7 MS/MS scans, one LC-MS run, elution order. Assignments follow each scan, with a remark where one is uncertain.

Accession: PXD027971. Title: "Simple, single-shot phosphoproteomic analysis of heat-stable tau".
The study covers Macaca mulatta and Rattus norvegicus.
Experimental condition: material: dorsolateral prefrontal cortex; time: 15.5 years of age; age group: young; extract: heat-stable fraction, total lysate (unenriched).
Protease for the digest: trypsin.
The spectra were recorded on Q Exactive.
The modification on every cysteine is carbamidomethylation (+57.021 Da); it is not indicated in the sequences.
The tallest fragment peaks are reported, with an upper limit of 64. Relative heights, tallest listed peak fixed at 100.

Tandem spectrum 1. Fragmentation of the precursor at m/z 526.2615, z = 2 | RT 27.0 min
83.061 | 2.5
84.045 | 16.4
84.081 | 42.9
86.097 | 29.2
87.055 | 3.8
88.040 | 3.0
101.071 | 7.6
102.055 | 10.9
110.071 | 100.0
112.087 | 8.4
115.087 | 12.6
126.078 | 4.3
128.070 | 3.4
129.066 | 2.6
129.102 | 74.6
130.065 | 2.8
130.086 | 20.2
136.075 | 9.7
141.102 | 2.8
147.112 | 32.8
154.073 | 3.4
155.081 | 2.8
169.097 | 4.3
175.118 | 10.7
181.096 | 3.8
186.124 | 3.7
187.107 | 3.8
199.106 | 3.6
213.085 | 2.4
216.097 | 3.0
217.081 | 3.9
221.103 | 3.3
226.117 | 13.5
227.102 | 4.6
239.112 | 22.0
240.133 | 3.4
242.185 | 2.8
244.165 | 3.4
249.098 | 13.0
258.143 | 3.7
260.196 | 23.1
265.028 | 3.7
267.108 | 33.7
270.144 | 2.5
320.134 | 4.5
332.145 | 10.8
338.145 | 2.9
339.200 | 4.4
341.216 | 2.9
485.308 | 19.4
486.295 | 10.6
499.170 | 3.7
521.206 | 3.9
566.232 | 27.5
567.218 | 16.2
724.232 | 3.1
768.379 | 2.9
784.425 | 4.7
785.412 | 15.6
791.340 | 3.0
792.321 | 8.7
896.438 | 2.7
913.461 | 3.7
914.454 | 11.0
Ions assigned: 147.112 -> y1; 260.196 -> y2; 486.295 -> y4; 785.412 -> y7; 914.454 -> y8; 267.108 -> b2; 338.145 -> b3; 566.232 -> b5; 332.145 -> b6 2+; 792.321 -> b7; 129.102 -> y1-H2O; 130.086 -> y1-NH3; 242.185 -> y2-H2O; 768.379 -> y7-NH3; 896.438 -> y8-H2O; 249.098 -> b2-H2O; 320.134 -> b3-H2O; 239.112 -> a2; 199.106 -> PQ[+0.9840]-CO internal; 227.102 -> PQ[+0.9840] internal; 84.045 -> immonium E-H2O; 84.081 -> immonium K-NH3; 86.097 -> immonium L/I; 87.055 -> immonium N; 102.055 -> immonium E; 110.071 -> immonium H
Call: HEANNPQ[+0.9840]LK
Chance of being right: 0.70
Next best: HEANN[+0.9840]PQLK, 0.20; HEAN[+0.9840]NPQLK, 0.05

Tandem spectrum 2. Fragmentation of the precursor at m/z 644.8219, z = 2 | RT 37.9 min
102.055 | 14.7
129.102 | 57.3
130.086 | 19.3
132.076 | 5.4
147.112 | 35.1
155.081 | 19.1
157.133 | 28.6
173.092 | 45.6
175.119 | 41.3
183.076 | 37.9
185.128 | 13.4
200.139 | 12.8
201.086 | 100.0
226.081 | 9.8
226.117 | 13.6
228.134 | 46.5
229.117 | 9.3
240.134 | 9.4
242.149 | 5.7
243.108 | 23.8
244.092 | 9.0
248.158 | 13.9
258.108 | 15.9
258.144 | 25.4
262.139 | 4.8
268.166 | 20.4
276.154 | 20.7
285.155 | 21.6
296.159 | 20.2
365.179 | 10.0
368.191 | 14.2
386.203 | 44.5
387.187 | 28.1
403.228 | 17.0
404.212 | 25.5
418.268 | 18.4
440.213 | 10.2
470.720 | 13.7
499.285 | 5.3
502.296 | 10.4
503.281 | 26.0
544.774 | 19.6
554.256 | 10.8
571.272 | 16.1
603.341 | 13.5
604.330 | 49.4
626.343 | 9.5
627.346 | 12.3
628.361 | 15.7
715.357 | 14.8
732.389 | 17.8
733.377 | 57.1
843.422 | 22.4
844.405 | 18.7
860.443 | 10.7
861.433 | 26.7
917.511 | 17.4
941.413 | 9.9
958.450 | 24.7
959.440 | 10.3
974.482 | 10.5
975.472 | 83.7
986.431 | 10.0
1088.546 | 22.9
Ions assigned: 147.112 -> y1; 276.154 -> y2; 404.212 -> y3; 503.281 -> y4; 604.330 -> y5; 733.377 -> y6; 861.433 -> y7; 975.472 -> y8; 1088.546 -> y9; 544.774 -> y9 2+; 201.086 -> b2; 129.102 -> y1-H2O; 130.086 -> y1-NH3; 258.144 -> y2-H2O; 386.203 -> y3-H2O; 387.187 -> y3-NH3; 715.357 -> y6-H2O; 843.422 -> y7-H2O; 844.405 -> y7-NH3; 958.450 -> y8-NH3; 183.076 -> b2-H2O; 296.159 -> b3-H2O; 102.055 -> a1; 173.092 -> a2; 157.133 -> AI-CO internal; 185.128 -> AI internal; 200.139 -> IN-CO internal; 228.134 -> IN internal; 243.108 -> NQ internal; 258.108 -> QE internal
Call: EAINQETVQQ[+0.9840]K
Chance of being right: 0.98

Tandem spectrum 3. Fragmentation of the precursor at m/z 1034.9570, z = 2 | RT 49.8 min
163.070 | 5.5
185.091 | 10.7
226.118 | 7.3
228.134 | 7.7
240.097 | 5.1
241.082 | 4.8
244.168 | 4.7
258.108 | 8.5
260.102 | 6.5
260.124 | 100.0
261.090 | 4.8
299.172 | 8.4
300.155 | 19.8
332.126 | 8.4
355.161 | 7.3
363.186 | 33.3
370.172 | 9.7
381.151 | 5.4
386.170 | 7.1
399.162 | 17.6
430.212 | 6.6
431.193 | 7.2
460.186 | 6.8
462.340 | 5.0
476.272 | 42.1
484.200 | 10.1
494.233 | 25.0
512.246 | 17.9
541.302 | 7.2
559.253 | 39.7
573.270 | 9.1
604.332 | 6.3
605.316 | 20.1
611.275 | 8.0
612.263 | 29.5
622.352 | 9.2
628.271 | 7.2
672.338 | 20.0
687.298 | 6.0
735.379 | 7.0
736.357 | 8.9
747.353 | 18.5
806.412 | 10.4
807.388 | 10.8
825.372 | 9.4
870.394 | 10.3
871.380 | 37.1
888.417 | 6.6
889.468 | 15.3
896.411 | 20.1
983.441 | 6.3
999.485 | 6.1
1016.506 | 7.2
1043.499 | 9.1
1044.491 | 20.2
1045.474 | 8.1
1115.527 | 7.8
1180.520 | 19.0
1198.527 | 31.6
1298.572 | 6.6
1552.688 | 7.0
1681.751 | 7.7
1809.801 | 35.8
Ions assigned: 163.070 -> y2; 260.124 -> y3; 871.380 -> y8; 399.162 -> b4; 512.246 -> b5; 825.372 -> b8; 896.411 -> b9; 983.441 -> b10; 1198.527 -> b12; 1552.688 -> b15; 1809.801 -> b17; 370.172 -> y4-H2O; 381.151 -> b4-H2O; 494.233 -> b5-H2O; 1180.520 -> b12-H2O; 355.161 -> PQQ[+0.9840] internal; 612.263 -> PQQ[+0.9840]EQ internal
Call: SSHSLPSEASSQPQQ[+0.9840]EQPSG
Chance of being right: 0.55
Next best: SSHSLPSEASSQPQ[+0.9840]QEQPSG, 0.40
Species: Macaca mulatta

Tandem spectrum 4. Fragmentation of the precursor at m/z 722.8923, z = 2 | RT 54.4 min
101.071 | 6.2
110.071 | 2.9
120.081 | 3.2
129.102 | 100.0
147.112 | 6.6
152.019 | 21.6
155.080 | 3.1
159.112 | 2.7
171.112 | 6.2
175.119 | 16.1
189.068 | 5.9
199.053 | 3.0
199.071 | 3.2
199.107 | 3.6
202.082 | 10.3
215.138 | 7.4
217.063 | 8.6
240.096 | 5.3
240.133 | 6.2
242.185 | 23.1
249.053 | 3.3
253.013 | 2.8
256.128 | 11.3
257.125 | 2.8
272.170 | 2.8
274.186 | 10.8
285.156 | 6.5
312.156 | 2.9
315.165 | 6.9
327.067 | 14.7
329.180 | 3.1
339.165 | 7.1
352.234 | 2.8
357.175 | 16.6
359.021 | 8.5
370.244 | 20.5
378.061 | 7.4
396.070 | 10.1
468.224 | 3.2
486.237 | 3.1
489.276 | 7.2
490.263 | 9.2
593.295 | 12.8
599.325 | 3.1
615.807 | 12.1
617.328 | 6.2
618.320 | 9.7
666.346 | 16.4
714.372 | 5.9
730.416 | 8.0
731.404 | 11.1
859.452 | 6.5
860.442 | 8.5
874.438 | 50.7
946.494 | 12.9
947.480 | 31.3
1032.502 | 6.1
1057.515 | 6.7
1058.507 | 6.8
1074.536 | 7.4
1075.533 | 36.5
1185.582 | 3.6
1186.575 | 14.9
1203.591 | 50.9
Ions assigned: 175.119 -> y1; 274.186 -> y2; 489.276 -> y4; 618.320 -> y5; 731.404 -> y6; 860.442 -> y7; 947.480 -> y8; 1075.533 -> y9; 1203.591 -> y10; 666.346 -> y11 2+; 242.185 -> b2; 370.244 -> b3; 714.372 -> b6; 1057.515 -> y9-H2O; 1058.507 -> y9-NH3; 1185.582 -> y10-H2O; 1186.575 -> y10-NH3; 593.295 -> y10-H2O 2+; 352.234 -> b3-H2O; 257.125 -> QQ internal; 315.165 -> SQV internal; 101.071 -> immonium Q
Call: LKQQSELQ[+0.9840]SQVR
Chance of being right: 0.65
Next best: LKQQSELQSQ[+0.9840]VR, 0.25

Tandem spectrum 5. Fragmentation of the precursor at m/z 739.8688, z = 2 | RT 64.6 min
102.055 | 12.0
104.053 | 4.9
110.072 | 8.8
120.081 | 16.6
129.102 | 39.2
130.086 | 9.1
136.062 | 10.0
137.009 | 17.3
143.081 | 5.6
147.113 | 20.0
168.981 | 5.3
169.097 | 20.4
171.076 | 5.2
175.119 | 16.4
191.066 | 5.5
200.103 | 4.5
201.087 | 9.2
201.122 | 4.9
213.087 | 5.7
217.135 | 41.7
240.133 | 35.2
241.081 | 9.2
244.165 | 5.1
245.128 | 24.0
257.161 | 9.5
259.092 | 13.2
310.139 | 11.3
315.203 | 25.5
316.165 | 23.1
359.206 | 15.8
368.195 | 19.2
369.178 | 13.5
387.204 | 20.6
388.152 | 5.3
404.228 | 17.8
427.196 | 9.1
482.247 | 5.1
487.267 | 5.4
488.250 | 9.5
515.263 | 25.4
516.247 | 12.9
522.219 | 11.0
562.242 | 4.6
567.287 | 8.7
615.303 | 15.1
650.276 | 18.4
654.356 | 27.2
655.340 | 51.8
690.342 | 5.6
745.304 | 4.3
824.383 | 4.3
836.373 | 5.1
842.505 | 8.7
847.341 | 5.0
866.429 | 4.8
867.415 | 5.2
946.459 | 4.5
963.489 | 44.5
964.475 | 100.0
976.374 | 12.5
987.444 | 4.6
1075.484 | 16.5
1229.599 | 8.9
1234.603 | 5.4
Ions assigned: 147.113 -> y1; 315.203 -> y3; 655.340 -> y6; 867.415 -> y8; 964.475 -> y9; 1234.603 -> y12; 245.128 -> b2; 316.165 -> b3; 387.204 -> b4; 515.263 -> b5; 824.383 -> b8; 129.102 -> y1-H2O; 130.086 -> y1-NH3; 201.122 -> y2-NH3; 946.459 -> y9-H2O; 217.135 -> a2; 359.206 -> a4; 487.267 -> a5; 143.081 -> AA internal; 169.097 -> PA internal; 200.103 -> AQ internal; 213.087 -> PD internal; 240.133 -> PAA internal; 310.139 -> PPD internal; 368.195 -> PAAQ internal; 650.276 -> PPDPNQ[+0.9840] internal; 120.081 -> immonium F
Call: FPAAQPPDPNQ[+0.9840]PAK
Chance of being right: 0.35
Next best: FPAAQ[+0.9840]PPDPNQPAK, 0.35; FPAAQPPDPN[+0.9840]QPAK, 0.25

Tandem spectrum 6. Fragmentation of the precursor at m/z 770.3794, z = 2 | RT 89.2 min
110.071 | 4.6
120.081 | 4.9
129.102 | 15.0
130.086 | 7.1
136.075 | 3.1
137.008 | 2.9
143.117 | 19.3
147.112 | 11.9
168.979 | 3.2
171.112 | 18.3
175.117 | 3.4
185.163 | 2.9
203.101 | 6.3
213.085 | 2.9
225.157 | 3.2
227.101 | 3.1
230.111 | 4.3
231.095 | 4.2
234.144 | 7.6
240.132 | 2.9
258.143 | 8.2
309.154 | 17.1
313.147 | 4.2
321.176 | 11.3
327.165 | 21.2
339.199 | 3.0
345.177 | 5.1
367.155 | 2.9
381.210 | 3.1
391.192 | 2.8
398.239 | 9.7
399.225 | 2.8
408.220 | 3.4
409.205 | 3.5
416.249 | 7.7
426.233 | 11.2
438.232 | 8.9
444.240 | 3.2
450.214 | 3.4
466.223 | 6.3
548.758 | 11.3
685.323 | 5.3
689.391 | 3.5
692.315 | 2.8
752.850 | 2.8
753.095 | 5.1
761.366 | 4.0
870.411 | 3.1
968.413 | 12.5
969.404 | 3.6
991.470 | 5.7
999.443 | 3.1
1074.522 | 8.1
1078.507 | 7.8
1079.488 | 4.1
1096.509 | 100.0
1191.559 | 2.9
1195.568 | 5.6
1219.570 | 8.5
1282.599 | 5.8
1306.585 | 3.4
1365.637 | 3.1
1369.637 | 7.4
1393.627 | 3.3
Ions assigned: 147.112 -> y1; 234.144 -> y2; 321.176 -> y3; 450.214 -> y4; 870.411 -> y8; 999.443 -> y9; 1096.509 -> y10; 548.758 -> y10 2+; 1195.568 -> y11; 1282.599 -> y12; 1369.637 -> y13; 685.323 -> y13 2+; 171.112 -> b2; 258.143 -> b3; 345.177 -> b4; 444.240 -> b5; 991.470 -> b10; 1219.570 -> b12; 1306.585 -> b13; 1393.627 -> b14; 129.102 -> y1-H2O; 130.086 -> y1-NH3; 1078.507 -> y10-H2O; 1079.488 -> y10-NH3; 240.132 -> b3-H2O; 327.165 -> b4-H2O; 426.233 -> b5-H2O; 143.117 -> a2; 416.249 -> a5; 1365.637 -> a14; 761.366 -> precursor-H2O 2+; 227.101 -> PE internal
Call: GLSSVPEVAEVESSK with a sodium ion in place of a proton (+21.982 Da); the site is not settled
Chance of being right: 0.90

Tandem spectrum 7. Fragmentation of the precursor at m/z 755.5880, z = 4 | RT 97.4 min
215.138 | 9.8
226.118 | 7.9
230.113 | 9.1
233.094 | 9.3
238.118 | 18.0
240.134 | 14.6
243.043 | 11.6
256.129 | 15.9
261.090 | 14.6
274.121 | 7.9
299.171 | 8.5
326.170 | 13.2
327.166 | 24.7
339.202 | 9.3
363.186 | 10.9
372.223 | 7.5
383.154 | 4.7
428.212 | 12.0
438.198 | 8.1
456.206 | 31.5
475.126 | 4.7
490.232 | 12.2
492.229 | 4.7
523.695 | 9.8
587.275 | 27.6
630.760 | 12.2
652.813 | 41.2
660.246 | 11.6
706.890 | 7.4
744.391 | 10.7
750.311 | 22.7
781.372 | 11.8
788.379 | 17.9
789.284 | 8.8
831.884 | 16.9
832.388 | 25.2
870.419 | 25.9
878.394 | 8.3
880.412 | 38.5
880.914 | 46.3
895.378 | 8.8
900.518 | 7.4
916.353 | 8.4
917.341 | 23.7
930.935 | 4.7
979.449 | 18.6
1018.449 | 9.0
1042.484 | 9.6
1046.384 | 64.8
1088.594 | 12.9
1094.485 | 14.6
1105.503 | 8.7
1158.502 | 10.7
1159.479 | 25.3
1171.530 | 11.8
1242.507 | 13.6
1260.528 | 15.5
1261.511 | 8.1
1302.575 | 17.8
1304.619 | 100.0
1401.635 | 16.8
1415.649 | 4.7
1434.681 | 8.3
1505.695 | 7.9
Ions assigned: 363.186 -> y3; 492.229 -> y4; 750.311 -> y6; 878.394 -> y7; 979.449 -> y8; 490.232 -> y8 2+; 1094.485 -> y9; 1304.619 -> y11; 652.813 -> y11 2+; 788.379 -> y14 2+; 831.884 -> y15 2+; 880.412 -> y16 2+; 587.275 -> y16 3+; 930.935 -> y17 2+; 261.090 -> b2; 660.246 -> b5; 789.284 -> b6; 917.341 -> b7; 1046.384 -> b8; 523.695 -> b8 2+; 1159.479 -> b9; 1260.528 -> b10; 630.760 -> b10 2+; 1415.649 -> y12-H2O; 1171.530 -> y21-H2O 2+; 1242.507 -> b10-H2O; 233.094 -> a2; 215.138 -> LT internal; 230.113 -> SAA internal; 238.118 -> PSA-H2O internal; 256.129 -> PSA internal; 326.170 -> PLD internal; 327.166 -> PSAA internal; 456.206 -> PSAAE internal; 832.388 -> y15 2+ 13C; 880.914 -> y16 2+ 13C
Call: MEFHDQ[+0.9840]QELTPSAAEPLDTKEEESEK
Chance of being right: 0.95